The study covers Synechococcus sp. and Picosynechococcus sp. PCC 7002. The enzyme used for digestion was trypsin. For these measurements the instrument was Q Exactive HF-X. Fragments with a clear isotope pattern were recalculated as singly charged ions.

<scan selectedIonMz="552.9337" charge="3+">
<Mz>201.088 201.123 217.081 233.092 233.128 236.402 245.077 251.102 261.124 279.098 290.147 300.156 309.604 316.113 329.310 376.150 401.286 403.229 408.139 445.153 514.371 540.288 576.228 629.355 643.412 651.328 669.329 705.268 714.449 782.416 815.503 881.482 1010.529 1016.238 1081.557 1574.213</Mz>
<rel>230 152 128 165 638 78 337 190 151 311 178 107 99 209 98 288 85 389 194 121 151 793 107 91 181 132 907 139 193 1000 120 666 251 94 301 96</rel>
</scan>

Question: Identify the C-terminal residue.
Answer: Arginine (R)

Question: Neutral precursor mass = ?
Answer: Taking the proton mass 1.00728 off the m/z and then multiplying by 3 gives 1655.779 Da.

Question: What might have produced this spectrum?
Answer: APYDEAEVIEHLDR
Match confidence: 99%

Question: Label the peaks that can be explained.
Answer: 201.088 -> internal-EA; 217.081 -> internal-DE-CO; 233.128 -> internal-PY-CO; 245.077 -> internal-DE; 251.102 -> internal-YD-CO; 261.124 -> internal-PY; 279.098 -> internal-YD; 290.147 -> y2; 300.156 -> internal-AEV; 316.113 -> internal-DEA; 376.150 -> internal-PYD; 403.229 -> y3; 408.139 -> internal-YDE; 445.153 -> internal-DEAE; 540.288 -> y4; 576.228 -> b5; 651.328 -> y5-H2O; 669.329 -> y5; 705.268 -> internal-PYDEAE; 782.416 -> y6; 881.482 -> y7; 1010.529 -> y8; 1081.557 -> y9

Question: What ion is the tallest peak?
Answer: The signal at m/z 782.416 is annotated y6: the last 6 residues (IEHLDR), charge 1+.

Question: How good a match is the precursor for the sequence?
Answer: The calculated m/z comes out at 552.9336, for an error of +0.1 ppm.